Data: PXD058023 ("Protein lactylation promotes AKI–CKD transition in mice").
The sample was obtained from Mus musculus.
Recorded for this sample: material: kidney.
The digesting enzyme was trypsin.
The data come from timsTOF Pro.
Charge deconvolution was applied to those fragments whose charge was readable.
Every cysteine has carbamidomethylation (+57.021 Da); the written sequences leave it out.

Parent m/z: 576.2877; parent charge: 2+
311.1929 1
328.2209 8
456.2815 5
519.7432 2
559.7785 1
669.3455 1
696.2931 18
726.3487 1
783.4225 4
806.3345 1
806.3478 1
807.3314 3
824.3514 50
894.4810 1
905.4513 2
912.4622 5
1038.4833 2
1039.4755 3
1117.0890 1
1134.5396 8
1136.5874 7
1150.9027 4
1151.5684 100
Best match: LK[+86.0368]QDGDSFR (0.40); or something unlisted (0.60)
Measured neutral mass: 1150.561 Da
Explained peaks: 311.19 -> b2-NH3; 328.22 -> b2; 456.28 -> b3; 519.74 -> y8 2+; 696.29 -> y6; 806.35 -> y7-H2O; 807.33 -> y7-NH3; 824.35 -> y7; 1038.48 -> y8; 1151.57 -> precursor